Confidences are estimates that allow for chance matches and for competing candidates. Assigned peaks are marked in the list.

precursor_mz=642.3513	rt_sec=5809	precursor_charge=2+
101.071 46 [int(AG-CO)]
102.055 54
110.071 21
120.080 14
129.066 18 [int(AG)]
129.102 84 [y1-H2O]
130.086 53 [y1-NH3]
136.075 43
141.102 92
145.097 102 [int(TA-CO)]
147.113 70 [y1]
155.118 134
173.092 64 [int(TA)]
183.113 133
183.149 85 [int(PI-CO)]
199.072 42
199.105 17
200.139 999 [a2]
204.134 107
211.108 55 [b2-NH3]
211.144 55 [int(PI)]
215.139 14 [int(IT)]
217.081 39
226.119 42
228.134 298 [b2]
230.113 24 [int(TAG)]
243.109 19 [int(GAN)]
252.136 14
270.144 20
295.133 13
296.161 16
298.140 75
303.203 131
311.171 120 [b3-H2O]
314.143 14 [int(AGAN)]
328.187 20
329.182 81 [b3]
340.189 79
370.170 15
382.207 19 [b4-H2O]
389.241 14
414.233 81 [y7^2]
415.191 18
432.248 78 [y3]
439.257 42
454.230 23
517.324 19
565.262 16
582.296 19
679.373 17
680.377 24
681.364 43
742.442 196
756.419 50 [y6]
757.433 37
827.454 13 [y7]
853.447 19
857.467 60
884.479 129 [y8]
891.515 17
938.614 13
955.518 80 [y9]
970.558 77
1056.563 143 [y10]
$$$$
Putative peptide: NITAGANPIE[+57.0215]VK (doubtful)
Observed mass: 1282.688 Da

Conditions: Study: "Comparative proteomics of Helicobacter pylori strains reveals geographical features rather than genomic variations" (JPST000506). The peptides result from digestion with trypsin.